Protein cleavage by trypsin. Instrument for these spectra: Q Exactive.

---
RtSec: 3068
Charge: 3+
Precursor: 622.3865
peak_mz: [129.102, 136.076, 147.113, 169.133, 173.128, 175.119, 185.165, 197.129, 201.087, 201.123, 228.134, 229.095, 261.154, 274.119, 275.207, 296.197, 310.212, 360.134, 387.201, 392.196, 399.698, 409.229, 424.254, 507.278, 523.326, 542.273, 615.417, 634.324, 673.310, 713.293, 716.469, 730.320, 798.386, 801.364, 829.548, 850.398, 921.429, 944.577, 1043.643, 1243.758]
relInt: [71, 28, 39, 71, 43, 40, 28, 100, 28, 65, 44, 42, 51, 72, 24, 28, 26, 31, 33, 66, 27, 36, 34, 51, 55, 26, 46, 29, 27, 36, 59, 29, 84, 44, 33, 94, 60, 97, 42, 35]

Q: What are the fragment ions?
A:
- 147.113: y1
- 275.207: y2
- 615.417: y5
- 716.469: y6
- 829.548: y7
- 944.577: y8
- 1043.643: y9
- 1243.758: y11
- 197.129: b2
- 296.197: b3
- 523.326: b5
- 129.102: y1-H2O
- 169.133: a2
- 310.212: PVI internal
- 424.254: PVIN internal

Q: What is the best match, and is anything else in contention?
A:
* VPVINVSLVDLTVQLKK (prob. 0.99)